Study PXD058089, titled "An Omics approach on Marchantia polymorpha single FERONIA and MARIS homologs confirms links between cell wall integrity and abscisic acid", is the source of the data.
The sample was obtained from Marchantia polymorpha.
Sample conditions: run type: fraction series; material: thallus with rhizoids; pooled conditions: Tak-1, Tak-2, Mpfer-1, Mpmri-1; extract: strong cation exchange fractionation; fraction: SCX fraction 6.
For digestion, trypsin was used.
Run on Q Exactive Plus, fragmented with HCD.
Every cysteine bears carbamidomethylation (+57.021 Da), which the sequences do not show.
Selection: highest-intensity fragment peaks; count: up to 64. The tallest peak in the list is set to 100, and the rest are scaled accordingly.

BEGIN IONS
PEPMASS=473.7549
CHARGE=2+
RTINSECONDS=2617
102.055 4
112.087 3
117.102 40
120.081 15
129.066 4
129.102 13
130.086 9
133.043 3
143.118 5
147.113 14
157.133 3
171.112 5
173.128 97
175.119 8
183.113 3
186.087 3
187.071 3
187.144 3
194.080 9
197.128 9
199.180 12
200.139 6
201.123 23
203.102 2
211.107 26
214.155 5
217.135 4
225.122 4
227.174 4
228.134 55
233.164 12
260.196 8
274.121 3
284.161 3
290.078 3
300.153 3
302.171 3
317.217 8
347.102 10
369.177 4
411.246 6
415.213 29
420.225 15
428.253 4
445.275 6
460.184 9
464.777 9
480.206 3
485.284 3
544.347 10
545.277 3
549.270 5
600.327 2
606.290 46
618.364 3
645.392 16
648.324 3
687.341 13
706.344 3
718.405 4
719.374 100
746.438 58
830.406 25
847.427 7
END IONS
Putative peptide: VQLGECLK
Match confidence: almost certain, 99%
Other contenders: none
Chemical formula: C40H71N11O13S | Calculated monoisotopic mass: 945.4954 Da | Matched intensity: 49% | Order taken from the database: none
Annotated peaks: 102.055 -> imm(E) | 129.102 -> y(1)-H2O | 130.086 -> y(1)-NH3 | 133.043 -> imm(C(cam)) | 143.118 -> int(LG-CO) | 147.113 -> y(1) | 171.112 -> int(LG) | 187.071 -> int(GE) | 200.139 -> a(2) | 211.107 -> b(2)-NH3 | 228.134 -> b(2) | 260.196 -> y(2) | 274.121 -> int(CL) | 290.078 -> int(EC) | 300.153 -> int(LGE) | 347.102 -> int(GEC) | 415.213 -> y(7)-H2O(2+) | 420.225 -> y(3) | 460.184 -> int(LGEC) | 549.270 -> y(4) | 606.290 -> y(5) | 719.374 -> y(6) | 830.406 -> y(7)-NH3 | 847.427 -> y(7)